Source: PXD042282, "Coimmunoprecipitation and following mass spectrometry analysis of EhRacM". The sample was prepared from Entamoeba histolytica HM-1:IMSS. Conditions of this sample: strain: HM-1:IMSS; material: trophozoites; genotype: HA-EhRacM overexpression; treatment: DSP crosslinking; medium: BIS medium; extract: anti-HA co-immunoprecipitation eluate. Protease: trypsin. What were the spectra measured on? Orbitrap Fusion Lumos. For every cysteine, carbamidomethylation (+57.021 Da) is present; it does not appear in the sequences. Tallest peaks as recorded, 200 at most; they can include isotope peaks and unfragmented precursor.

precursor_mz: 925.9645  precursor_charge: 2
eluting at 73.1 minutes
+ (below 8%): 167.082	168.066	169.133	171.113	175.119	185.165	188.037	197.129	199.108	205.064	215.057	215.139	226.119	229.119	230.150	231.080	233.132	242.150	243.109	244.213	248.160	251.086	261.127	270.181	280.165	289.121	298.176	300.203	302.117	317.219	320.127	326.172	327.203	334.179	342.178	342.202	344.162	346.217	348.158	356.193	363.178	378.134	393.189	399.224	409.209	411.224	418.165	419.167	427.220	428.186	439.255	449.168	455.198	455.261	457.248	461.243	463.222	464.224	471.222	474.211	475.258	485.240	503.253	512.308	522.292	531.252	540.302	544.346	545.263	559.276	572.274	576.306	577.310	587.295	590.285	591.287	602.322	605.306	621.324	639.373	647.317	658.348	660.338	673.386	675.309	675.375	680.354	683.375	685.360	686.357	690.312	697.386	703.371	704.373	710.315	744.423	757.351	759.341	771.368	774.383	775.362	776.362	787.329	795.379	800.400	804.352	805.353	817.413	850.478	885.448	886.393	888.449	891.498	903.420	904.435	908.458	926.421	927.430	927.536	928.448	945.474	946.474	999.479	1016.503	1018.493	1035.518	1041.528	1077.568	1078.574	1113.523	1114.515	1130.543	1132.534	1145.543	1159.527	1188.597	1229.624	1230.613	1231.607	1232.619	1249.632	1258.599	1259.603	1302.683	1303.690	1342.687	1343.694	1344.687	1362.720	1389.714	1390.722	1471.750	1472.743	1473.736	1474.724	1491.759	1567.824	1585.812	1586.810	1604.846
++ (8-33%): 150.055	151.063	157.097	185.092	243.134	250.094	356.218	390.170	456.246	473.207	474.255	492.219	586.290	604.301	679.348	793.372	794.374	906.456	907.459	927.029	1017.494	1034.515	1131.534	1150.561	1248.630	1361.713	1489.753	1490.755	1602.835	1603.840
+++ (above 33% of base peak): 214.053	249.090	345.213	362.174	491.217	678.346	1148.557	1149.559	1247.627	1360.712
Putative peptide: TM(+15.99)LELVNQLDGFEPTK (almost certain)
Molecular formula: C81H131N19O28S
Calculated monoisotopic mass: 1849.9132 Da
Intensity explained: 80%
Bonds covered: 13 of 15
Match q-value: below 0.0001
Neutral mass: 1849.914 Da
Order taken from the database: T1-M2, T15-K16
Fragment ions: internal-PT-CO (171.113) | b2-CH4SO (185.092) | internal-PT (199.108) | internal-LE-CO (215.139) | internal-LD (229.119) | y2-H2O (230.150) | b2-H2O (231.080) | internal-M(+15.99)L-CO (233.132) | internal-QL (242.150) | internal-NQ (243.109) | internal-LE (243.134) | y2 (248.160) | b2 (249.090) | b2 isotope (250.094) | internal-M(+15.99)L (261.127) | b3-CH4SO (298.176) | internal-DGF (320.127) | y3-H2O (327.203) | a3 (334.179) | internal-VNQ (342.178) | internal-ELV (342.202) | b3-H2O (344.162) | y3 (345.213) | y3 isotope (346.217) | internal-NQL (356.193) | internal-LEL (356.218) | b3 (362.174) | b3 isotope (363.178) | internal-M(+15.99)LE (390.170) | b4-CH4SO (427.220) | internal-DGFE (449.168) | internal-LVNQ (455.261) | y4-H2O (456.246) | y4-H2O isotope (457.248) | a4 (463.222) | a4 isotope (464.224) | internal-NQLD (471.222) | b4-H2O (473.207) | b4-H2O isotope (474.211) | y4 (474.255) | y4 isotope (475.258) | b4 (491.217) | b4 isotope (492.219) | internal-M(+15.99)LEL (503.253) | b5-CH4SO (540.302) | a5 (576.306) | a5 isotope (577.310) | b5-H2O (586.290) | b5-H2O isotope (587.295) | b5 (604.301) | b5 isotope (605.306) | y5 (621.324) | b6-CH4SO (639.373) | y6-H2O (660.338) | a6 (675.375) | y6 (678.346) | y6 isotope (679.348) | y6 2nd isotope (680.354) | b6-H2O (685.360) | b6-H2O isotope (686.357) | b6 (703.371) | b6 isotope (704.373) | y7-H2O (775.362) | y7 (793.372) | y7 isotope (794.374) | y7 2nd isotope (795.379) | b7 (817.413) | y8-H2O (888.449) | y8 (906.456) | y8 isotope (907.459) | y8 2nd isotope (908.458) | b8-NH3 (928.448) | b8 (945.474) | y9-H2O (1016.503) | y9-NH3 (1017.494) | y9-NH3 isotope (1018.493) | y9 (1034.515) | y9 isotope (1035.518) | b9-NH3 (1041.528) | y10-H2O (1130.543) | y10-NH3 (1131.534) | y10-NH3 isotope (1132.534) | y10 (1148.557) | y10 isotope (1149.559) | y10 2nd isotope (1150.561) | y11-H2O (1229.624) | b11 (1230.613) | b11 isotope (1231.607) | b11 2nd isotope (1232.619) | y11 (1247.627) | y11 isotope (1248.630) | y11 2nd isotope (1249.632) | y12-NH3 (1343.694) | y12-NH3 isotope (1344.687) | y12 (1360.712) | y12 isotope (1361.713) | y12 2nd isotope (1362.720) | y13-H2O (1471.750) | y13-H2O isotope (1472.743) | y13-H2O 2nd isotope (1473.736) | y13 (1489.753) | y13 isotope (1490.755) | y13 2nd isotope (1491.759) | y14-NH3 (1585.812) | y14-NH3 isotope (1586.810) | y14 (1602.835) | y14 isotope (1603.840) | y14 2nd isotope (1604.846)